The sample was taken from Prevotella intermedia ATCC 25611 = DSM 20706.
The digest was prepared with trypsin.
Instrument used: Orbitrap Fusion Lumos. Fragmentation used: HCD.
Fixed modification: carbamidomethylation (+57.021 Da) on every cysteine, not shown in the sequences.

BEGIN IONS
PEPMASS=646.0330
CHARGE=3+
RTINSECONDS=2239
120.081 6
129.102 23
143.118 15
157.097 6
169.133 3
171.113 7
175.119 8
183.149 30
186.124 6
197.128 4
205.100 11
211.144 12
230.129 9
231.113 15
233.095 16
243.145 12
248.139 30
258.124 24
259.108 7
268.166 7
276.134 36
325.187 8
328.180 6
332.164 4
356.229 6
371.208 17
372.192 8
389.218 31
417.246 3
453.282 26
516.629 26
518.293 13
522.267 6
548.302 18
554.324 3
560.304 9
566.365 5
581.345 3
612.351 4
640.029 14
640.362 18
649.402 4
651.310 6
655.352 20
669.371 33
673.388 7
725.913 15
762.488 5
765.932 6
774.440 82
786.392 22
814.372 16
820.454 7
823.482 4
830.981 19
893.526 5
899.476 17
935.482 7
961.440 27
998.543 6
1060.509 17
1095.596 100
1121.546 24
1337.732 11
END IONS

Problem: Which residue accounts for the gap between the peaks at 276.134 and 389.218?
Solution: Between the peaks lies a gap of 113.084, matching leucine or isoleucine (L/I), for which the residue mass is 113.084.

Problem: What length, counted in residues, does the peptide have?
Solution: Residue count: 17.

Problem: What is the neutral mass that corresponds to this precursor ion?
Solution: Neutral mass: 1935.077 Da; formula: (m/z − 1.00728) × 3.

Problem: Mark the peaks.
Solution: 120.08 imm F | 143.12 int. IG-CO | 169.13 int. PV-CO | 171.11 int. IG | 175.12 y(1)+ | 183.15 int. LP-CO | 186.12 int. GK | 197.13 int. PV | 211.14 int. LP | 243.15 int. GGK | 248.14 a(2)+ | 258.12 b(2)-H2O+ | 259.11 b(2)-NH3+ | 268.17 int. PIG | 276.13 b(2)+ | 325.19 int. PIGG | 328.18 y(5)++ | 356.23 int. IGGK | 371.21 b(3)-H2O+ | 372.19 b(3)-NH3+ | 389.22 b(3)+ | 417.25 y(3)+ | 453.28 int. PIGGK | 516.63 y(14)+++ | 518.29 y(4)+ | 548.30 y(9)++ | 554.32 y(15)+++ | 581.35 b(5)-H2O+ | 612.35 y(10)++ | 640.03 precursor-H2O+++ | 640.36 precursor-NH3+++ | 655.35 y(5)+ | 669.37 y(12)++ | 725.91 y(13)++ | 765.93 y(14)-NH3++ | 774.44 y(14)++ | 786.39 y(6)+ | 823.48 b(8)-H2O+ | 830.98 y(15)++ | 899.48 y(7)+ | 998.54 y(8)+ | 1095.60 y(9)+ | 1337.73 y(12)+

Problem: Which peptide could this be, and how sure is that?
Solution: QFLPIGGKPVLMHTIER
P(correct): 0.99
Further peaks fit a co-eluting peptide: TMVFYESPYR/2 at m/z 646.80, with 233.10 b(2)+ | 332.16 b(3)+ | 522.27 y(4)+ | 651.31 y(5)+ | 814.37 y(6)+ | 961.44 y(7)+ | 1060.51 y(8)+